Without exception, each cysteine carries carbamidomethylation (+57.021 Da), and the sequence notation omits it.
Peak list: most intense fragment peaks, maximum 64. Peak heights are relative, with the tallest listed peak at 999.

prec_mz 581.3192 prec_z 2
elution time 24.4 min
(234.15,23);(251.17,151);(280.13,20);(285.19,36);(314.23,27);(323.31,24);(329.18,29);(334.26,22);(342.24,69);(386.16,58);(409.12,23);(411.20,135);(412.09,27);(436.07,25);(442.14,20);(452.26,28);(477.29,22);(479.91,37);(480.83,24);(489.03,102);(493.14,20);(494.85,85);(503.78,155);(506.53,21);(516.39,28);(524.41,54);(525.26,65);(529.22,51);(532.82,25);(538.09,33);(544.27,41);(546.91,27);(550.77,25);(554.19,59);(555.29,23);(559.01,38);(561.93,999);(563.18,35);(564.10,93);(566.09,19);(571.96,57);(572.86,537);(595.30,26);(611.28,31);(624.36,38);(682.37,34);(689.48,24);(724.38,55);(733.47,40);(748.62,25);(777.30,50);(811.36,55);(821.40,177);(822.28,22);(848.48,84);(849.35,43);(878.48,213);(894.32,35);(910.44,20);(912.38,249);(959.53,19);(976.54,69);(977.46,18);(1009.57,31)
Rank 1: NAQDFK(+6)EAVK(+6)
ID confidence: very strong
Calculated mass: 1160.6228 Da
Bonds covered: 7 of 9
Species: Mus musculus
Observed mass: 1160.624 Da
Fragment ions: 821.40 -> b7-H2O, 411.20 -> b4-H2O, 489.03 -> y8^2, 848.48 -> y7, 976.54 -> y8, 849.35 -> y7 iso1, 733.47 -> y6, 1009.57 -> b9, 452.26 -> y4, 314.23 -> b3, 323.31 -> y3, 234.15 -> y2-H2O, 910.44 -> b8, 959.53 -> y8-NH3, 977.46 -> y8 iso1

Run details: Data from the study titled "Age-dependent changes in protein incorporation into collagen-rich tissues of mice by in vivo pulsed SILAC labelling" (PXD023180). Organism(s): Mus musculus. Sample conditions: treatment: pulsed SILAC heavy lysine diet. Protein digestion was performed with trypsin. Fragmentation was carried out by CID. Fragments were measured at unit resolution, so match them within 0.5 m/z.